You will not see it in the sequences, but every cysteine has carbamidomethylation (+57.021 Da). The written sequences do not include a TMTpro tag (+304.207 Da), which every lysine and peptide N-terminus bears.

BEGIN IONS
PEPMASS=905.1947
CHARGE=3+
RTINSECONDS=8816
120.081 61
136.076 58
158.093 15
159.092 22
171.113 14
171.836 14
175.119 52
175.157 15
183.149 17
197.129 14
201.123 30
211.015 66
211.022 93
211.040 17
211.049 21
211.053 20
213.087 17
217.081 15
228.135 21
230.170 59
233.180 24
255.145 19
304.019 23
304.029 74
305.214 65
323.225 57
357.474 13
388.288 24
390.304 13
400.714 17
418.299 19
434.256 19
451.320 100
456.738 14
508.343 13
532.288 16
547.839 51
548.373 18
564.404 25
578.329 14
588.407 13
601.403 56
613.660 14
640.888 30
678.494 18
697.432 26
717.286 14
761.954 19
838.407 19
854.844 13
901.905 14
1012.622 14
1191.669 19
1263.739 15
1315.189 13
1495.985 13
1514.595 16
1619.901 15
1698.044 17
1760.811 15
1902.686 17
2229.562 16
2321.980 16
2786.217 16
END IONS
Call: EKLDSVIEFSIQDSLLIR
Certainty: highly likely, 90%
Runners-up: nothing close
Monoisotopic mass: 2712.5559 Da
Intensity explained: 26%
From protein: Adenylate kinase 2, mitochondrial (Ak2, P29410)
Neutral mass: 2712.562 Da
Peaks accounted for: cleaved tag (305.214) | F immonium (120.081) | y5 (601.403) | y1 (175.119) | b4(2+) (547.839) | b6(2+) (640.888) | b7(2+) (697.432) | y10 (1191.669) | b1 (434.256) | b8(2+) (761.954) | y14 (1619.901) | b6-NH3 (1263.739) | y1-NH3 (158.093)

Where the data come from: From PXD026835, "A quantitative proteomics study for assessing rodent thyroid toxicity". Origin (species): Rattus norvegicus. The digesting enzyme was trypsin. The instrument in this experiment was Q Exactive HF; ions were fragmented by HCD.